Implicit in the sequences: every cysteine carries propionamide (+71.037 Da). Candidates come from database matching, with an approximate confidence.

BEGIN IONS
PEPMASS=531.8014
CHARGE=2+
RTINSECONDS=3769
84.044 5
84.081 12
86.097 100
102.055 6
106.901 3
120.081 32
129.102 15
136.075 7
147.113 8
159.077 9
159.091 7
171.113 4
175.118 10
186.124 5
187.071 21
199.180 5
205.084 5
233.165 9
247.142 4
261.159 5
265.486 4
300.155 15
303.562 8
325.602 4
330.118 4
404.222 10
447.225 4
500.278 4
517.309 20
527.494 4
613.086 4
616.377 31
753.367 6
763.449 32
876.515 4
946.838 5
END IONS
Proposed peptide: DALFVLTQR
Estimated probability: 0.99
Other contenders: none in contention
Mass error: +1.2 ppm | Cleavages seen: 6 of 8 | Protein match: N-acetylglucosaminyl-phosphatidylinositol de-N-acetylase (PIGL, A6QQ24) | Protein positions: 207-215
Peak annotations: immonium Q-NH3 84.044 | immonium L/I 86.097 | immonium F 120.081 | a(2) 159.077 | y(1) 175.118 | b(2) 187.071 | LF-CO internal 233.165 | FV internal 247.142 | LF internal 261.159 | b(3) 300.155 | y(3) 404.222 | b(4) 447.225 | y(4)-NH3 500.278 | y(4) 517.309 | y(5) 616.377 | y(6) 763.449

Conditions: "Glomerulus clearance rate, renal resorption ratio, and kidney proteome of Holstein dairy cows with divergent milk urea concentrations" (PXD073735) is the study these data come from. The material is from Bos taurus. The sample: strain: German Holstein; material: kidney cortex and medulla; medium: total mixed ration, 15% crude protein. The protease here was trypsin. Spectra from Q Exactive HF.